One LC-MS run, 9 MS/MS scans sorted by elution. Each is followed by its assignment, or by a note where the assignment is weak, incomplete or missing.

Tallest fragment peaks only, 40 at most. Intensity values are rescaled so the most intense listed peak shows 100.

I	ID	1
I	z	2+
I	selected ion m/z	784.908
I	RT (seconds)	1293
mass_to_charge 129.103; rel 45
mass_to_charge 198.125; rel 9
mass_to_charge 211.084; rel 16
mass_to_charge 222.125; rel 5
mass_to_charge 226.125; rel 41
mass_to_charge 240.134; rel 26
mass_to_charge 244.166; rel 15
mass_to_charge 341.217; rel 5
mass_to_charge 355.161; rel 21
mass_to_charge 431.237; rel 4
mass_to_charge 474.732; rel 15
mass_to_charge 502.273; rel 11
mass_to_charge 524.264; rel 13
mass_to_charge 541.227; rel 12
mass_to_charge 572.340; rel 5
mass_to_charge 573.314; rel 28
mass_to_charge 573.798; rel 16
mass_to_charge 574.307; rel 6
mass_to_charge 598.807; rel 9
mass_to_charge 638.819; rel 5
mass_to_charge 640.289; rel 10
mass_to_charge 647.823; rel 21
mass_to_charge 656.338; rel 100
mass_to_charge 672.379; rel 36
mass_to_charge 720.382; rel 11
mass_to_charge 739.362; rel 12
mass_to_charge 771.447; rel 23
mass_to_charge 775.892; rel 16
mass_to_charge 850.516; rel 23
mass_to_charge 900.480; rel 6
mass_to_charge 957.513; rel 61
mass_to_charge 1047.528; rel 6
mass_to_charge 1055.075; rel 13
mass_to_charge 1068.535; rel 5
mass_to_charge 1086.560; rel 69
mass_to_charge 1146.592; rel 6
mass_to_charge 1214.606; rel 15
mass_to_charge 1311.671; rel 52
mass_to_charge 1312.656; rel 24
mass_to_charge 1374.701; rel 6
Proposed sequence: EKPQEGEVVAAGAGAR
Probability correct: 99%
Other candidates: none close
Protein's organism: Brucella abortus | Observed mass: 1567.801 Da
Peak labels: 431.237 is y5+; 502.273 is y6+ +A; 573.314 is y7+ +A; 672.379 is y8+ +V; 771.447 is y9+ +V; 900.480 is y10+ +E; 957.513 is y11+ +G; 1086.560 is y12+ +E; 1214.606 is y13+ +Q; 1311.671 is y14+ +P; 656.338 is y14++; 720.382 is y15++ +K; 1068.535 is y12-H2O+; 598.807 is y13-H2O++; 647.823 is y14-NH3++; 240.134 is b2-H2O+; 775.892 is parent-H2O++; 341.217 is int(VVAA); 355.161 is int(PQE); 541.227 is int(PQEGE)

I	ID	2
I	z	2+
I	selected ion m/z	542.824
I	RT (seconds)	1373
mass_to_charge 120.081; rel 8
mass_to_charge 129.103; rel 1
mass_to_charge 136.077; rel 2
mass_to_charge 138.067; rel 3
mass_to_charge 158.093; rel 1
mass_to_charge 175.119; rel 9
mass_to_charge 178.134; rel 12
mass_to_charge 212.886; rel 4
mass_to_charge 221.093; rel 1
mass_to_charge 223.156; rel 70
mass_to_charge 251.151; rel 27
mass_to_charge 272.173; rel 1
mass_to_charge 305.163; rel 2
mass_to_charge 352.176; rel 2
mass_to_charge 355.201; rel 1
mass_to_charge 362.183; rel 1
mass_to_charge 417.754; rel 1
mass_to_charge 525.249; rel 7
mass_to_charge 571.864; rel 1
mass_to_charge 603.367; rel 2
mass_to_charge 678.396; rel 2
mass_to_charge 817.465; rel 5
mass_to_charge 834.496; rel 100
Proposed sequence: HIPGVIVHGR
Probability correct: 60%
Other candidates: another sequence or form, 40%
Observed mass: 1083.633 Da
Peak labels: 175.119 is y1+ +R; 834.496 is y8+; 417.754 is y8++; 251.151 is b2+ +HI; 158.093 is y1-NH3+; 352.176 is y3-NH3+; 817.465 is y8-NH3+; 223.156 is a2+

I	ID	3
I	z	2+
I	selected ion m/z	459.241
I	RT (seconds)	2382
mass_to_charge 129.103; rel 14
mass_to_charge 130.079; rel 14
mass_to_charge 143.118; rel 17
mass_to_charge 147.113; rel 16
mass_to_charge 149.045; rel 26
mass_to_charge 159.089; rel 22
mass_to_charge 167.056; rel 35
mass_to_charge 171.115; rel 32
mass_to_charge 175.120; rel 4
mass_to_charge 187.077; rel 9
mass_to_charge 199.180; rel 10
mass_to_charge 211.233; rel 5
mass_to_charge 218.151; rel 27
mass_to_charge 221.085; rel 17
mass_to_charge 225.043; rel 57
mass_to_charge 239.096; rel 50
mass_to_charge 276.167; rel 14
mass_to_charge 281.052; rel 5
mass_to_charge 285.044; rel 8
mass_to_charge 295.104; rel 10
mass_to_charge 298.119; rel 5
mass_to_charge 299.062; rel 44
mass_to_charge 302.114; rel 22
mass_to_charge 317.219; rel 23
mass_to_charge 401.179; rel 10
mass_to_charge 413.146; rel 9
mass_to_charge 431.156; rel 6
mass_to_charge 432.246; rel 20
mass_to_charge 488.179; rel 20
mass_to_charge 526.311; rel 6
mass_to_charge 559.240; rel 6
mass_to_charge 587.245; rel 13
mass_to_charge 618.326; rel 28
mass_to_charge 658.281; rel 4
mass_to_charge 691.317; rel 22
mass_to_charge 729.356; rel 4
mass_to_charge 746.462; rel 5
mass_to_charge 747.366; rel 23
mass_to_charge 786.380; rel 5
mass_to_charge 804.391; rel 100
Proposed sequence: LGEWDVAK
Probability correct: 99%
Other candidates: none close
Protein's organism: Brucella abortus | Observed mass: 916.467 Da
Peak labels: 147.113 is y1+ +K; 218.151 is y2+ +A; 317.219 is y3+ +V; 432.246 is y4+ +D; 618.326 is y5+ +W; 747.366 is y6+ +E; 804.391 is y7+ +G; 171.115 is b2+ +LG; 129.103 is y1-H2O+; 729.356 is y6-H2O+; 786.380 is y7-H2O+; 143.118 is a2+; 302.114 is int(WD); 413.146 is int(EWD-H2O); 431.156 is int(EWD); 488.179 is int(GEWD)

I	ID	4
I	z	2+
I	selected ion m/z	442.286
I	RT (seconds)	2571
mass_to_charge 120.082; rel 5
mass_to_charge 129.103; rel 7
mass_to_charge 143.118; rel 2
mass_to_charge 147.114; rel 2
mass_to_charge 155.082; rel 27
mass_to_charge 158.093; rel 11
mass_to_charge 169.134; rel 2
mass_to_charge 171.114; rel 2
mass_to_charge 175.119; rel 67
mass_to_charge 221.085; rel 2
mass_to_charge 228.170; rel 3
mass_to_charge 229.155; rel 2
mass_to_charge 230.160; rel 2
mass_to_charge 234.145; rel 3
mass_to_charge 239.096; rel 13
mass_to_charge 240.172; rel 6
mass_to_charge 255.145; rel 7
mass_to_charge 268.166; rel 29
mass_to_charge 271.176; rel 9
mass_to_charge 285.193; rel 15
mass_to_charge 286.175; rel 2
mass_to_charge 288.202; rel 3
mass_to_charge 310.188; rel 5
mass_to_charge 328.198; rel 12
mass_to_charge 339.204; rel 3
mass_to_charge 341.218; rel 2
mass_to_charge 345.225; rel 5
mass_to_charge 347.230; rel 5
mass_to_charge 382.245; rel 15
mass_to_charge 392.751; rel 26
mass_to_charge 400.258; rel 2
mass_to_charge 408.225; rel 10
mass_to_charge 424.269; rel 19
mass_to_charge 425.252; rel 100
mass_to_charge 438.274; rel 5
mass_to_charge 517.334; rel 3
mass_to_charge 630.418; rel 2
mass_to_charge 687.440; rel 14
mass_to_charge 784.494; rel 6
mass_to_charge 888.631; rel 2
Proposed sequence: VPGLAVISK
Probability correct: 90%
Other candidates: none close
Protein's organism: Brucella abortus | Observed mass: 882.557 Da
Peak labels: 147.114 is y1+ +K; 234.145 is y2+ +S; 347.230 is y3+ +I; 517.334 is y5+ +AV; 630.418 is y6+ +L; 687.440 is y7+ +G; 784.494 is y8+ +P; 392.751 is y8++; 438.274 is b5+; 129.103 is y1-H2O+; 169.134 is a2+

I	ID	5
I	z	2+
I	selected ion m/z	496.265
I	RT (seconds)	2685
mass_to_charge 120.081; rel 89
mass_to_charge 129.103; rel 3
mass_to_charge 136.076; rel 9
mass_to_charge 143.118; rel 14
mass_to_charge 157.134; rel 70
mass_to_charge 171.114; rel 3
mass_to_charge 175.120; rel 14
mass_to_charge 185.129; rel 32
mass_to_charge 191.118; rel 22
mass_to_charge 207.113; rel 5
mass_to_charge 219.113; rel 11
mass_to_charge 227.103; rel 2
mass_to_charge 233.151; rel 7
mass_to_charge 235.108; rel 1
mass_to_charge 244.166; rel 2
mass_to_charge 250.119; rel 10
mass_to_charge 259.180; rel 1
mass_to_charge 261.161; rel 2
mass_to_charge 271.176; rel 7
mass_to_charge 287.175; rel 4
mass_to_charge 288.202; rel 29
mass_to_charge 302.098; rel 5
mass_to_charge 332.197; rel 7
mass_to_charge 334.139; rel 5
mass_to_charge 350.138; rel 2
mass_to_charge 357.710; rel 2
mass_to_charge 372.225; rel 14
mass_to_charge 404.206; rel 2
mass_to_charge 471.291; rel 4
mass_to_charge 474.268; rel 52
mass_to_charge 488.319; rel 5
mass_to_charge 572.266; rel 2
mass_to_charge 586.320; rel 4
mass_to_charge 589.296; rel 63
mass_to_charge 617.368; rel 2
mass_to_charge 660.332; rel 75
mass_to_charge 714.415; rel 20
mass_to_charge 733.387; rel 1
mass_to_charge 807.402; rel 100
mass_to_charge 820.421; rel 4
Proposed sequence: ALFADGEIR
Probability correct: 99%
Other candidates: none close
Protein's organism: Brucella abortus | Observed mass: 990.515 Da
Peak labels: 175.120 is y1+ +R; 288.202 is y2+ +I; 474.268 is y4+ +GE; 589.296 is y5+ +D; 660.332 is y6+ +A; 807.402 is y7+ +F; 404.206 is y7++; 185.129 is b2+ +AL; 332.197 is b3+ +F; 271.176 is y2-NH3+; 572.266 is y5-NH3+; 157.134 is a2+; 191.118 is int(FA-CO); 219.113 is int(FA); 261.161 is int(LF); 302.098 is int(DGE); 334.139 is int(FAD); 120.081 is imm F

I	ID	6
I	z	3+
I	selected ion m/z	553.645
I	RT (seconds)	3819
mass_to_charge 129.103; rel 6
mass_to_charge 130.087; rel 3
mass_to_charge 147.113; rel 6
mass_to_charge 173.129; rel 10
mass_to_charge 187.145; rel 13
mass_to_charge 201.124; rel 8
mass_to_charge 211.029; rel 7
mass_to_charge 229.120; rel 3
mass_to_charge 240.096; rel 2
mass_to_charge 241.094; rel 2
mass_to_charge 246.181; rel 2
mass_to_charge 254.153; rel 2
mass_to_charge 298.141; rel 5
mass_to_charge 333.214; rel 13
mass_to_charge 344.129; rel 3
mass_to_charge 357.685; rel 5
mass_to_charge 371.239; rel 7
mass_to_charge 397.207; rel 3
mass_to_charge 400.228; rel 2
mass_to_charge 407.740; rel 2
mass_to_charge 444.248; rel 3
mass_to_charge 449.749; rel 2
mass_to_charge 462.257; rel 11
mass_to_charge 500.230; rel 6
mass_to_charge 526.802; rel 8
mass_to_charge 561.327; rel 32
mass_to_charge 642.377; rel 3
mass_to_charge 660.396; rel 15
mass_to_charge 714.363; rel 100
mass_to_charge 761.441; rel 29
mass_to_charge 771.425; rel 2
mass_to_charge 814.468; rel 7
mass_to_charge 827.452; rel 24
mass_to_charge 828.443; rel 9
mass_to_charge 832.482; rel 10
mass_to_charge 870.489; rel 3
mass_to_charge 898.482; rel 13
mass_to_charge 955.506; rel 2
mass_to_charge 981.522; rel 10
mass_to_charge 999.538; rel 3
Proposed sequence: TIRPMDIATVVESVK
Probability correct: 99%
Other candidates: none close
Protein's organism: Brucella abortus | Observed mass: 1657.913 Da
Peak labels: 147.113 is y1+ +K; 246.181 is y2+ +V; 333.214 is y3+ +S; 462.257 is y4+ +E; 561.327 is y5+ +V; 660.396 is y6+ +V; 761.441 is y7+ +T; 832.482 is y8+ +A; 371.239 is b3+ +TIR; 714.363 is b6+ +PMD; 357.685 is b6++; 827.452 is b7+ +I; 898.482 is b8+ +A; 449.749 is b8++; 999.538 is b9+ +T; 129.103 is y1-H2O+; 130.087 is y1-NH3+; 444.248 is y4-H2O+; 642.377 is y6-H2O+; 814.468 is y8-H2O+; 407.740 is y8-H2O++; 981.522 is b9-H2O+; 187.145 is a2+; 870.489 is a8+; 173.129 is int(TV-CO); 201.124 is int(TV); 229.120 is int(DI); 344.129 is int(PMD); 500.230 is int(RPMD)

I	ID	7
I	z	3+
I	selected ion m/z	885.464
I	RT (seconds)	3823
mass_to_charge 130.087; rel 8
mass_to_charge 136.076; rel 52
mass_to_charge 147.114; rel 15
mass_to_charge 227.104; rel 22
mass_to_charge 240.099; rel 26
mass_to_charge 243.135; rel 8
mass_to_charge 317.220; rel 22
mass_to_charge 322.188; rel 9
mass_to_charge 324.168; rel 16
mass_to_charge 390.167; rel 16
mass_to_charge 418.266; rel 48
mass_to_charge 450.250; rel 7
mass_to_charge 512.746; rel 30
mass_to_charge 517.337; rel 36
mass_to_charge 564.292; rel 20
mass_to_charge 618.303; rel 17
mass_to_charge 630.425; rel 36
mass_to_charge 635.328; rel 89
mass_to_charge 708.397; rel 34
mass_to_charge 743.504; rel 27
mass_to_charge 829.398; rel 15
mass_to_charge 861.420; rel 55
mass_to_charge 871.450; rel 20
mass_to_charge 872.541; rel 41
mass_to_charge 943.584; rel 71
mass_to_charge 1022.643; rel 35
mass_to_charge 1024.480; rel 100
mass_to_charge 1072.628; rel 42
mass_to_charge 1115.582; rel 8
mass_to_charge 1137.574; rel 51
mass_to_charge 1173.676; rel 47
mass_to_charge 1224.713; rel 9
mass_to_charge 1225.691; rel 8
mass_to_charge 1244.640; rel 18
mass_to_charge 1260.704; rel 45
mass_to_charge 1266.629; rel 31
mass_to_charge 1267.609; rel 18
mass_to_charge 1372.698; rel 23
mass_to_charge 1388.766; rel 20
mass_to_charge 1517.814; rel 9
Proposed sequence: AIHQNAPEYIEQSTEAEILVTGIK
Probability correct: 99%
Other candidates: none close
Protein's organism: Brucella abortus | Observed mass: 2653.370 Da
Peak labels: 147.114 is y1+ +K; 317.220 is y3+ +GI; 418.266 is y4+ +T; 517.337 is y5+ +V; 630.425 is y6+ +L; 743.504 is y7+ +I; 872.541 is y8+ +E; 943.584 is y9+ +A; 1072.628 is y10+ +E; 1173.676 is y11+ +T; 1260.704 is y12+ +S; 1388.766 is y13+ +Q; 1517.814 is y14+ +E; 322.188 is b3+ +AIH; 450.250 is b4+ +Q; 564.292 is b5+ +N; 635.328 is b6+ +A; 861.420 is b8+ +PE; 1024.480 is b9+ +Y; 512.746 is b9++; 1137.574 is b10+ +I; 1266.629 is b11+ +E; 130.087 is y1-NH3+; 618.303 is b6-NH3+; 227.104 is int(PE); 243.135 is int(IE); 390.167 is int(PEY); 136.076 is imm Y

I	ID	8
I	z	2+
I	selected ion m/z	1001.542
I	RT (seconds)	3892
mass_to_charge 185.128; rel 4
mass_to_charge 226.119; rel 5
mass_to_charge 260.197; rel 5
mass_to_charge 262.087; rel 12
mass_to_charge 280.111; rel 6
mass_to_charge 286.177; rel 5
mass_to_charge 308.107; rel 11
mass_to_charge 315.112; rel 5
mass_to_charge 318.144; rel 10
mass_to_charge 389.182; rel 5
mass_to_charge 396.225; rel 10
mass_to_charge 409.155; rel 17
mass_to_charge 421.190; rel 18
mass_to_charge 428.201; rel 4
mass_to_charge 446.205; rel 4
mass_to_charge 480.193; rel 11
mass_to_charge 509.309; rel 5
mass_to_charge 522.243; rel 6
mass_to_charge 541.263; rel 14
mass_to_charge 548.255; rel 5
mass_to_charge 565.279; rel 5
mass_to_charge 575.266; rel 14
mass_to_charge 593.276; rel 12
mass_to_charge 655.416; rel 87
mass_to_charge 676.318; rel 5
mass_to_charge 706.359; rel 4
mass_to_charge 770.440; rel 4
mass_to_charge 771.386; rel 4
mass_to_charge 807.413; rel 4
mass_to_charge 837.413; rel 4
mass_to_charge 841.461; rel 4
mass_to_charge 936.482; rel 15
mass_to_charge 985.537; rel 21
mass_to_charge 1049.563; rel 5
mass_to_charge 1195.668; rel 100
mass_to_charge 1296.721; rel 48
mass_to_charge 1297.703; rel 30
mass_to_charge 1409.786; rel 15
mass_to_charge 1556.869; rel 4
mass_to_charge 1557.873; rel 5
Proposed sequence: IATC(cam)FITPLGSADPQAVIK
Probability correct: 99%
Other candidates: none close
Protein's organism: Brucella abortus | Observed mass: 2001.069 Da
Peak labels: 260.197 is y2+ +IK; 655.416 is y6+; 770.440 is y7+ +D; 841.461 is y8+ +A; 985.537 is y10+ +GS; 1195.668 is y12+ +PL; 1296.721 is y13+ +T; 1409.786 is y14+ +I; 1556.869 is y15+ +F; 185.128 is b2+ +IA; 286.177 is b3+ +T; 446.205 is b4+ +C(cam); 593.276 is b5+ +F; 706.359 is b6+ +I; 807.413 is b7+ +T; 936.482 is y18-NH3++; 428.201 is b4-H2O+; 575.266 is b5-H2O+; 565.279 is a5+; 226.119 is int(PQ); 262.087 is int(TC(cam)); 280.111 is int(C(cam)F-CO); 308.107 is int(C(cam)F); 396.225 is int(PQAV); 409.155 is int(TC(cam)F); 421.190 is int(C(cam)FI); 480.193 is int(ATC(cam)F); 509.309 is int(PQAVI); 541.263 is int(PLGSAD); 1557.873 is y15+ M+1

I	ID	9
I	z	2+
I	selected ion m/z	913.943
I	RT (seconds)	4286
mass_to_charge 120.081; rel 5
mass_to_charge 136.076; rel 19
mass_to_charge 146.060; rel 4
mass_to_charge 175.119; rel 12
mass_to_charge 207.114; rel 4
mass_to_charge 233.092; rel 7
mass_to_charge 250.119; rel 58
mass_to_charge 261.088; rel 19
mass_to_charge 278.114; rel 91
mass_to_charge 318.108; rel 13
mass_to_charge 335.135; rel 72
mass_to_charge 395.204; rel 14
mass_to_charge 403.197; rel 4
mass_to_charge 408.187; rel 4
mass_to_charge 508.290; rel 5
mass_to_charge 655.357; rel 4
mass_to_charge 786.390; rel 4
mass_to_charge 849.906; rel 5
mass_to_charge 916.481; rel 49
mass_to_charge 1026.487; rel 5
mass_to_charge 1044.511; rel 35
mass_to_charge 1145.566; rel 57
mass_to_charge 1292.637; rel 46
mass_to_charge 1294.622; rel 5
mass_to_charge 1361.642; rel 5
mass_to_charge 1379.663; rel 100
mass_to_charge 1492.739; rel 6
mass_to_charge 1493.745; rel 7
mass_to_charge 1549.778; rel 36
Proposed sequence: NYGLSFTEPYFLGYR
Probability correct: 99%
Other candidates: none close
Protein's organism: Brucella abortus | Observed mass: 1825.871 Da
Peak labels: 175.119 is y1+ +R; 395.204 is y3+ +GY; 508.290 is y4+ +L; 655.357 is y5+ +F; 1044.511 is y8+ +EPY; 1145.566 is y9+ +T; 1292.637 is y10+ +F; 1379.663 is y11+ +S; 1492.739 is y12+ +L; 1549.778 is y13+ +G; 278.114 is b2+ +NY; 335.135 is b3+ +G; 1361.642 is y11-H2O+; 261.088 is b2-NH3+; 318.108 is b3-NH3+; 250.119 is a2+; 120.081 is imm F; 136.076 is imm Y; 1493.745 is y12+ M+1

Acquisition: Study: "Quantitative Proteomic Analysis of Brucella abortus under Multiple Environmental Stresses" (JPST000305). The sample originates from Brucella abortus. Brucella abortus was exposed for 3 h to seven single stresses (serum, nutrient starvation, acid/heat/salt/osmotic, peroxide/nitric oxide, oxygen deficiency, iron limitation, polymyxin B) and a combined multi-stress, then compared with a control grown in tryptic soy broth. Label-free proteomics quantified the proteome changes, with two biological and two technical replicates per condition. The proteins underwent trypsin digestion. MS/MS acquired on Q Exactive.